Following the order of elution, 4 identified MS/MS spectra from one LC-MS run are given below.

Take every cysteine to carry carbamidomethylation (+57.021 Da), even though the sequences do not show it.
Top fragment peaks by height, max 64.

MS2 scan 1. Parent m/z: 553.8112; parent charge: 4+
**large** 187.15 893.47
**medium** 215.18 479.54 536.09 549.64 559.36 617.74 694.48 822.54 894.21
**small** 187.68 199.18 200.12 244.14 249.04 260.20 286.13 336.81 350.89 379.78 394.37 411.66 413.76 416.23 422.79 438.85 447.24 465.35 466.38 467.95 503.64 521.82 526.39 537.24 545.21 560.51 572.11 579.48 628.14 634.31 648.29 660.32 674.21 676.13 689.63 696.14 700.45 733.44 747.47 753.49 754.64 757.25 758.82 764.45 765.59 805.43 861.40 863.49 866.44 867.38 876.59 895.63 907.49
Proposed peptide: IRPVPHSGLIYIIGHPEGEK
Conf.: 99%
Alternative assignments: none
Monoisotopic mass: 2211.2164 Da | Error: -0.3 ppm | Organism: Mus musculus
Fragment assignments: 559.36 y5+; 753.49 y7+; 866.44 y8+; 466.38 b4+; 700.45 b6+; 479.54 b9++; 536.09 b10++; 617.74 b11++; 674.21 b12++; 549.64 precursor-H2O++++; 560.51 y5+ iso1; 754.64 y7+ iso1; 867.38 y8+ iso1

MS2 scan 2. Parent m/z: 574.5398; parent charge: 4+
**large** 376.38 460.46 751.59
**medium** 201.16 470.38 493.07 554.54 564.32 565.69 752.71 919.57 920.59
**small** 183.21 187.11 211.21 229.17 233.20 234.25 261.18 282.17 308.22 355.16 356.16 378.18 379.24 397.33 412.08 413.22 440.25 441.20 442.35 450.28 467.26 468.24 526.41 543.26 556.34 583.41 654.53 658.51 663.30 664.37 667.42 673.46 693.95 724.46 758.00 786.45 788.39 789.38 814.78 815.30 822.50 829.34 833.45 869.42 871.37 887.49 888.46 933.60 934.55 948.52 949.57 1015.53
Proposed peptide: RGGGLLIGGQAWNWASQHGSDK
Conf.: 99%
Alternative assignments: none
Monoisotopic mass: 2294.1305 Da | Error: -0.2 ppm | Organism: Mus musculus
Fragment assignments: 543.26 y5+; 829.34 y8+; 1015.53 y9+; 565.69 y10++; 693.95 y12++; 758.00 y13++; 786.45 y14++; 814.78 y15++; 871.37 y16++; 441.20 b5+; 554.54 b6+; 667.42 b7+; 724.46 b8+; 442.35 b5+ iso1

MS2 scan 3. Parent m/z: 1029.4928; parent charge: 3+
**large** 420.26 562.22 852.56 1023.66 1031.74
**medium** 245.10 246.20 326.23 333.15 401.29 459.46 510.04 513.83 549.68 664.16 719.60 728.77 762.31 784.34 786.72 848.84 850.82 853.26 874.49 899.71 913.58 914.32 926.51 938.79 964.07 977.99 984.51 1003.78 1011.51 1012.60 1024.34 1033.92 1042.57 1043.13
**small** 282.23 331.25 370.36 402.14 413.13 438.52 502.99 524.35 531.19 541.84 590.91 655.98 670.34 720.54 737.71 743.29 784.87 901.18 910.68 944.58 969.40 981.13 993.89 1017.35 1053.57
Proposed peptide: RLLQIIDRDGEEEEEEEEPLDESSVK
Conf.: 99%
Alternative assignments: none
Monoisotopic mass: 3085.4575 Da | Error: -0.3 ppm | Organism: Mus musculus
Fragment assignments: 246.20 y2+; 333.15 y3+; 420.26 y4+; 874.49 y8+; 852.56 b7+; 562.22 b9++; 590.91 b10++; 913.58 b15++; 977.99 b16++; 1042.57 b17++; 784.34 b13++ or y20+++; 1023.66 precursor-H2O+++

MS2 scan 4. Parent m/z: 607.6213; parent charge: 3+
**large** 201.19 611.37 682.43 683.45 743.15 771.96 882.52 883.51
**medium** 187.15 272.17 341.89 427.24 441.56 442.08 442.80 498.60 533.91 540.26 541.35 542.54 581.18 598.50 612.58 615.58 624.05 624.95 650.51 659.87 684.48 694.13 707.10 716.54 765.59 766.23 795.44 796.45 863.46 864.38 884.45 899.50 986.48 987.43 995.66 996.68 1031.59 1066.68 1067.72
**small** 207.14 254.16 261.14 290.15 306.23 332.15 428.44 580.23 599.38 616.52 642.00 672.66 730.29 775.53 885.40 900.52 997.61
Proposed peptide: GDAAAGPGAGAGAGAAAEPEPR
Conf.: 90%
Alternative assignments: none
Monoisotopic mass: 1819.8449 Da | Error: -1.6 ppm | Organism: Mus musculus
Fragment assignments: 272.17 y2+; 201.19 y3++; 882.52 y21++; 540.26 b7+; 427.24 b12++; 775.53 b20++; 254.16 y2-H2O+

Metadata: Derived from Mus musculus. The study asks which proteins the TP53 target E3 ubiquitin ligase RNF144B controls during suppression of transformation. Oncogene-expressing (E1A and HRas G12V) mouse embryonic fibroblasts carrying a control shRNA against Renilla luciferase or an shRNA against Rnf144b were compared by label-free steady-state proteomics in three biological replicates each. Conditions of this sample: material: oncogene-expressing (E1A, HRas G12V) mouse embryonic fibroblasts; genotype: Rnf144b knockdown (shRNA); medium: DMEM with 10% FBS. Digest: trypsin. MS instrument: Orbitrap Eclipse | fragmentation: HCD. Fragment tolerance: 0.5 m/z.